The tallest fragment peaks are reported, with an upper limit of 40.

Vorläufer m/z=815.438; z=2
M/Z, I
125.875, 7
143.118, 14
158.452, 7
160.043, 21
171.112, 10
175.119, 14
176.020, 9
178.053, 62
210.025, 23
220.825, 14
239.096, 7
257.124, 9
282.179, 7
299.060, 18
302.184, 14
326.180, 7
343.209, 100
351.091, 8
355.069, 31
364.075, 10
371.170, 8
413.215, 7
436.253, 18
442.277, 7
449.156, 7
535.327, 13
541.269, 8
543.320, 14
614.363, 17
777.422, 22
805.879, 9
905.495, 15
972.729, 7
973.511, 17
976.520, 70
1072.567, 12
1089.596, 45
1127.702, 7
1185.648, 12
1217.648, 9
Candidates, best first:
- VANQQLAQYATVPAR | secure, 99%
Elemental formula: C71H116N22O22 | Monoisotopic mass: 1628.8635 Da | Explained intensity: 55% | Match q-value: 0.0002 | Precursor neutral mass: 1628.861 Da | Order not shown by the fragments: V1-A2, N3-Q4, P13-A14
Matched peaks:
- y1, 175.12
- y3, 343.21
- y4, 442.28
- y5, 543.32
- y6, 614.36
- y7, 777.42
- y8, 905.50
- y9, 976.52
- y10, 1089.60
- y11, 1217.65
- b2, 171.11
- b4, 413.22
- b5, 541.27
- y3-NH3, 326.18
- y10-NH3, 1072.57
- a2, 143.12
- internal QQ, 257.12
- internal NQQ, 371.17

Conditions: Proteins were digested with trypsin. Spectra from Orbitrap Fusion. Multiply charged fragments may be listed at their singly charged m/z, since the data were charge-deconvoluted.